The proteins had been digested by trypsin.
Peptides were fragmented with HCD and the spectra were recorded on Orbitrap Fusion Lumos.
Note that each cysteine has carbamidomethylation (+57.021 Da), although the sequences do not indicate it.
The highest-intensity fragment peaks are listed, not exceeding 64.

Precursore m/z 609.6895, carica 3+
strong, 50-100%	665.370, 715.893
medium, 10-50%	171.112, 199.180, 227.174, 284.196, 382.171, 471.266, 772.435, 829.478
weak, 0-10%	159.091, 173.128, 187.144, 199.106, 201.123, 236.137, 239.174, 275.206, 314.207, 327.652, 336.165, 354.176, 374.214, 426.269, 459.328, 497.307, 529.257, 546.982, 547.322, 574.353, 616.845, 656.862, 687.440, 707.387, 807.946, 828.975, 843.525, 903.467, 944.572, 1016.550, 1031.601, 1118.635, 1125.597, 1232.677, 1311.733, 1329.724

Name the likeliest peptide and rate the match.
1. GILITPNSSTGVLDAIKK - very high

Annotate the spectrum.
171.112 b2; 199.106 int TP; 199.180 int IL-CO; 227.174 int IL; 275.206 y2; 284.196 b3; 459.328 y4; 574.353 y5; 616.845 y12++; 656.862 y13-NH3++; 665.370 y13++; 687.440 y6; 715.893 y14++; 772.435 y15++; 828.975 y16++; 829.478 y16++ iso1; 843.525 y8; 944.572 y9; 1031.601 y10; 1118.635 y11; 1232.677 y12; 1329.724 y13

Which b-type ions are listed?
b2 and b3.

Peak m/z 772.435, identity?
For m/z 772.435, the assignment is y15++: the last 15 residues (ITPNSSTGVLDAIKK), charge 2+.

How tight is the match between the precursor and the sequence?
Calc. m/z 609.6910, error -2.5 ppm.

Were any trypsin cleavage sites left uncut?
Yes, 1: after K17.